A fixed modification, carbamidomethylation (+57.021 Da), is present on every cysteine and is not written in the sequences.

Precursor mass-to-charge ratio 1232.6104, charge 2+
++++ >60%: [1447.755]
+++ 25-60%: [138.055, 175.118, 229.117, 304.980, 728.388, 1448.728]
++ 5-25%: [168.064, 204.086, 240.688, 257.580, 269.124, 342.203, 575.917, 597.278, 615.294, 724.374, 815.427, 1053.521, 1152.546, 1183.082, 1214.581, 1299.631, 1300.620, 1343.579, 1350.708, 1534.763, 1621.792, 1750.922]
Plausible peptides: {"VELADSVESSPPSITHSPQNELK": "99%"}
Elemental formula: C105H170N28O40 | Calculated monoisotopic mass: 2463.2129 Da | Organism: Mus musculus | Order not fixed by the main ion series: A4-S6, V7-E8, P12-I14, T15-H16, P18-K23
Explained peaks:
- 728.39: y6
- 815.43: y7 +S
- 1053.52: y9 +TH
- 1350.71: y12 +PSI
- 1447.76: y13 +P
- 724.37: y13²⁺
- 1534.76: y14 +S
- 1621.79: y15 +S
- 1183.08: y22²⁺
- 229.12: b2 +VE
- 342.20: b3 +L
- 615.29: b6 +ADS
- 597.28: b6-H2O

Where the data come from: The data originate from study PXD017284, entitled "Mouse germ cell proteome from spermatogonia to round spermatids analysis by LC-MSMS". Sample source (organism): Mus musculus. The sample: material: male germ cells; fraction: fraction 1. Digestion was done with trypsin. Spectra were recorded on Q Exactive HF using HCD fragmentation.